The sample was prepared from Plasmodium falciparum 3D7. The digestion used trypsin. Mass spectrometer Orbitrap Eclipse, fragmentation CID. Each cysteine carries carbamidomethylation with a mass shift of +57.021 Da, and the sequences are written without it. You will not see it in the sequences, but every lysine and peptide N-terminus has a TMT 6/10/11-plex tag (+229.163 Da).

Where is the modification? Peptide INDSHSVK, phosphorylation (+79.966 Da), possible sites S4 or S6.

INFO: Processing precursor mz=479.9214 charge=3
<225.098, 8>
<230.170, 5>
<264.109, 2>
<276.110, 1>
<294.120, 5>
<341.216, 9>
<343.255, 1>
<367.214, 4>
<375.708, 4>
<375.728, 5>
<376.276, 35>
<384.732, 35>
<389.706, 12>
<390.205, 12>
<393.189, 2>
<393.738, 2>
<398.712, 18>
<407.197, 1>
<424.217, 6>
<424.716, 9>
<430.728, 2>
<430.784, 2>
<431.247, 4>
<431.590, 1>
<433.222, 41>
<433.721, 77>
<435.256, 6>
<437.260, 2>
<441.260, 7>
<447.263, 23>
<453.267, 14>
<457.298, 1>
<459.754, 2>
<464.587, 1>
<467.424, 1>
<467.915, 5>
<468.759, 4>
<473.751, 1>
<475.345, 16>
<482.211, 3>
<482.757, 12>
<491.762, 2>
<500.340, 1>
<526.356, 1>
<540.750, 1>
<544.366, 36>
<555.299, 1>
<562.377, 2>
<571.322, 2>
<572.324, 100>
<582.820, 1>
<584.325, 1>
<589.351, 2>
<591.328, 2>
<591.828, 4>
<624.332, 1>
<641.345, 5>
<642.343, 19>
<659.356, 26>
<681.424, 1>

With the modification on S6 there is a fit to b5 2+ at 398.712, y3 at 642.343 and b4 at 659.356; with it on S4 there is not. Assigned site S6: INDSHS[Phospho]VK.

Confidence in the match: 0.99
Assignments: 376.276 = y1 | 475.345 = y2 | 642.343 = y3 | 390.205 = y4 2+ | 433.721 = y5 2+ | 343.255 = b1 | 457.298 = b2 | 572.324 = b3 | 659.356 = b4 | 398.712 = b5 2+ | 482.211 = b6 2+ | 544.366 = y3-H3PO4 | 624.332 = y3-H2O | 681.424 = y4-H3PO4 | 341.216 = y4-H3PO4 2+ | 384.732 = y5-H3PO4 2+ | 424.716 = y5-H2O 2+ | 555.299 = b3-NH3 | 641.345 = b4-H2O | 389.706 = b5-H2O 2+ | 433.222 = b6-H3PO4 2+ | 482.757 = b7-H3PO4 2+ | 447.263 = prec-H3PO4 3+ | 225.098 = internal-SH | 230.170 = intact tag